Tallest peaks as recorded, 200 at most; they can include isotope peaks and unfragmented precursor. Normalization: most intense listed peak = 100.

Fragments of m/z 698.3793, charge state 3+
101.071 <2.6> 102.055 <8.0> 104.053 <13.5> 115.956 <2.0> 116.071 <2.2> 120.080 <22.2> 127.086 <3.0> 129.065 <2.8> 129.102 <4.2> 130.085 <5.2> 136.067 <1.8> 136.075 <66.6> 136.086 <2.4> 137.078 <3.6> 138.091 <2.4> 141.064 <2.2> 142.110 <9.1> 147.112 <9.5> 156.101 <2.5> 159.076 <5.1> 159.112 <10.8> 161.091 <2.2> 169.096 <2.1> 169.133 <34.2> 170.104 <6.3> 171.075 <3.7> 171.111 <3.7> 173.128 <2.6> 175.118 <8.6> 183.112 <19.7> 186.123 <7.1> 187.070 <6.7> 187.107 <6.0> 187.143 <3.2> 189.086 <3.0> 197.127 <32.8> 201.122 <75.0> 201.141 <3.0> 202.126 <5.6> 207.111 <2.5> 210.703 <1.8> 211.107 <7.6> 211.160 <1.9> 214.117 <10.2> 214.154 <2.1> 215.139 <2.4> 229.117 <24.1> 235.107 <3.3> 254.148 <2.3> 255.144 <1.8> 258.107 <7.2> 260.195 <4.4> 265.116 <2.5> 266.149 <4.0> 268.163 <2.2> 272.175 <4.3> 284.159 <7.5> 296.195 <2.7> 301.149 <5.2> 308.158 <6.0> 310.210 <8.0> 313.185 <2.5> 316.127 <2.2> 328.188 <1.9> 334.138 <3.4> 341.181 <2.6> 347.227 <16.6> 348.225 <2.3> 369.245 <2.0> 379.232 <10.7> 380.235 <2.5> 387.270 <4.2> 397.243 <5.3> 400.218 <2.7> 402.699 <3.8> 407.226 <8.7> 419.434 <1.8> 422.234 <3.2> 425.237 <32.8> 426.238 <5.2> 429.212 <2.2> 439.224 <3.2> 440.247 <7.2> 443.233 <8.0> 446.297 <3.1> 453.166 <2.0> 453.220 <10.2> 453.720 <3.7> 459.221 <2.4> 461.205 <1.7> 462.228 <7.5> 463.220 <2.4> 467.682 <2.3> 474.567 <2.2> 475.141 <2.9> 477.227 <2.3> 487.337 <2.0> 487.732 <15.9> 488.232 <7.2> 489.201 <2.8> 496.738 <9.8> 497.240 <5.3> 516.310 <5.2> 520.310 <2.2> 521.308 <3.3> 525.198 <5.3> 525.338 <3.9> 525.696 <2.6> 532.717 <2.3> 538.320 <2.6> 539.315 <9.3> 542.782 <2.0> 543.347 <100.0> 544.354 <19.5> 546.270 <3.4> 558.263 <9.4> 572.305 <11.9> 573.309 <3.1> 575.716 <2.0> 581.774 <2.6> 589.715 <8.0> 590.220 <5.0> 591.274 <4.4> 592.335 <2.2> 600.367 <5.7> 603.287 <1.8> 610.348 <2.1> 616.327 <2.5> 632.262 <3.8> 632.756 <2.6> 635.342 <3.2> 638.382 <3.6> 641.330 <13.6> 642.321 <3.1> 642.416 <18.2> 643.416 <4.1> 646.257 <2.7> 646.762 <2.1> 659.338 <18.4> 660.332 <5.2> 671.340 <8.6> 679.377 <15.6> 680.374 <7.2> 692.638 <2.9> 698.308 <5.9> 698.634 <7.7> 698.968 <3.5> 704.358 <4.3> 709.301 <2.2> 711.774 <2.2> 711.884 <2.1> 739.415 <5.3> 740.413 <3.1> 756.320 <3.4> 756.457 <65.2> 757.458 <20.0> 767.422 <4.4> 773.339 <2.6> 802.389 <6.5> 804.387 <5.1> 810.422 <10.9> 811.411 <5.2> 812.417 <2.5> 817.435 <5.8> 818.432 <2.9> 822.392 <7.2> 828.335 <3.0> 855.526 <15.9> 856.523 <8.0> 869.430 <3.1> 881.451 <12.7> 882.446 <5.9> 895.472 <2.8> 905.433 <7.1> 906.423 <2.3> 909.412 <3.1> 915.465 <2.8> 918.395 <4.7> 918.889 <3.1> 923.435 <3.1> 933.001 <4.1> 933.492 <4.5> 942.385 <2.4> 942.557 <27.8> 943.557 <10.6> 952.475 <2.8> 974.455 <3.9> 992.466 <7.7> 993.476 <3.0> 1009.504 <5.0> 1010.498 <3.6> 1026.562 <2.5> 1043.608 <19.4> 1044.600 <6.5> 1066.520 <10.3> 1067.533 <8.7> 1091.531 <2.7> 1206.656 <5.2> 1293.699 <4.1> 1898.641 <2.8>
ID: EVPVLDFSYTSVNVPVSLK
Certainty: 99%
Mods: none
Chemical formula: C97H153N21O30
Calculated mass: 2092.1092 Da
Cleavages seen: 15 of 18
From protein: Clathrin adaptor alpha/beta/gamma-adaptin appendage Ig-like subdomain domain-containing protein (AXG93_4102s1020, A0A176VW45)
Precursor neutral mass: 2092.116 Da
Stretches of unproven order: E1-V2, P3-V4, D6-F7
Assignments: 147.112: y(1), 260.195: y(2), 347.227: y(3), 446.297: y(4), 543.347: y(5), 272.175: y(5)²⁺, 642.416: y(6), 756.457: y(7), 855.526: y(8), 942.557: y(9), 1043.608: y(10), 1206.656: y(11), 1293.699: y(12), 933.001: y(17)²⁺, 229.117: b(2), 425.237: b(4), 538.320: b(5), 129.102: y(1)-H2O, 130.085: y(1)-NH3, 215.139: y(4)-NH3²⁺, 525.338: y(5)-H2O, 711.884: y(13)-H2O²⁺, 211.107: b(2)-H2O, 308.158: b(3)-H2O, 407.226: b(4)-H2O, 520.310: b(5)-H2O, 635.342: b(6)-H2O, 869.430: b(8)-H2O, 102.055: a(1), 201.122: a(2), 397.243: a(4), 161.091: TS-CO internal, 169.133: VP-CO internal, 171.075: TS-H2O internal, 186.123: VN-CO internal, 189.086: TS internal, 197.127: VP internal, 207.111: FS-CO internal, 214.117: VN internal, 235.107: FS internal, 265.116: YT internal, 266.149: PVS-H2O internal, 284.159: PVS internal, 296.195: VPV internal, 301.149: SVN internal, 310.210: PVL internal, 313.185: VNV internal, 400.218: SVNV internal, 463.220: LDFS internal, 572.305: PVLDF internal, 659.338: PVLDFS internal, 120.080: immonium F, 136.075: immonium Y, 137.078: immonium Y iso1, 202.126: a(2) iso1, 426.238: b(4) iso1, 544.354: y(5) iso1, 573.309: PVLDF internal iso1, 643.416: y(6) iso1, 757.458: y(7) iso1, 856.523: y(8) iso1, 943.557: y(9) iso1
Further peaks fit a co-eluting peptide: VSGPVVVAEGMGGAAMYELVR/3 at m/z 698.03, with 175.118: y(1), 187.107: b(2), 341.181: b(4), 387.270: y(3), 440.247: b(5), 516.310: y(4), 539.315: b(6), 638.382: b(7), 679.377: y(5), 881.451: y(7), 1009.504: y(9)

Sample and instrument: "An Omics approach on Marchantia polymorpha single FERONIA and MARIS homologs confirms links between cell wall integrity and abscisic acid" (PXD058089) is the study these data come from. Species sampled: Marchantia polymorpha. Proteolysis: trypsin. Spectra from Q Exactive Plus, fragmentation method HCD.